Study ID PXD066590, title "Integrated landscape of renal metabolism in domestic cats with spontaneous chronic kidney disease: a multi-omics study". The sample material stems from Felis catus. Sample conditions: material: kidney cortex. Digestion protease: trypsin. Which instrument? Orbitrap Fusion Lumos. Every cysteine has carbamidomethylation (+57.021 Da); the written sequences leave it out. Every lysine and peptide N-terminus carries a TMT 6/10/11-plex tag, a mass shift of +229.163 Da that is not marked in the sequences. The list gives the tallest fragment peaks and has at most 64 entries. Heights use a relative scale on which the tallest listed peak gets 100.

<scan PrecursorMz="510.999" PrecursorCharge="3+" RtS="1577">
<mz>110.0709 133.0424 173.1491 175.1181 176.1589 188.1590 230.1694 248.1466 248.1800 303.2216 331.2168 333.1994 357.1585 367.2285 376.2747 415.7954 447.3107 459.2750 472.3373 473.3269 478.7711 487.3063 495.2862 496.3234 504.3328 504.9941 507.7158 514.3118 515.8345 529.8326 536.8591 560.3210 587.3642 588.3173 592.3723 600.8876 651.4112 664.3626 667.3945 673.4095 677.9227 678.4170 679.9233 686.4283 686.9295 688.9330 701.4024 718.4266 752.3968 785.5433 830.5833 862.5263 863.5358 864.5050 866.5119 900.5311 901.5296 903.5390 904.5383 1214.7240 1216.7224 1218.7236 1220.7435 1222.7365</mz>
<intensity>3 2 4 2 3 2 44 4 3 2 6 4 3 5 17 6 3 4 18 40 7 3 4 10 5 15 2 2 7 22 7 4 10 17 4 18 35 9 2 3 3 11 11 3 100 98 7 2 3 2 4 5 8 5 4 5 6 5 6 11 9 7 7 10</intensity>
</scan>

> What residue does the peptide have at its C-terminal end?
Lysine [K].

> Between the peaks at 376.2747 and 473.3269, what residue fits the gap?
The gap is 97.0522, which matches proline (P), residue mass 97.0528.

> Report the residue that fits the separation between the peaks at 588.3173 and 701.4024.
The interval measures 113.0851 and matches leucine or isoleucine (L/I), residue mass 113.0841.

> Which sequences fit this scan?
TQEIKPK
Assignment confidence: very strong

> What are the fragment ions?
230.1694 [cleaved tag] | 303.2216 [a1] | 331.2168 [b1] | 376.2747 [y1] | 415.7954 [y3^2] | 459.2750 [b2] | 472.3373 [y4^2] | 473.3269 [y2] | 504.9941 [precursor-H2O^3] | 529.8326 [b5^2] | 536.8591 [y5^2] | 560.3210 [a3] | 588.3173 [b3] | 592.3723 [y6-NH3^2] | 600.8876 [y6^2] | 673.4095 [a4] | 701.4024 [b4] | 830.5833 [y3]

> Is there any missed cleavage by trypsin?
Zero missed sites.

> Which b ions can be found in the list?
b1, b2, b3, b4 and b5.

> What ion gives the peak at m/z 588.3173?
The ion at m/z 588.3173 is b3, corresponding to the first 3 residues (TQE), charge 1+.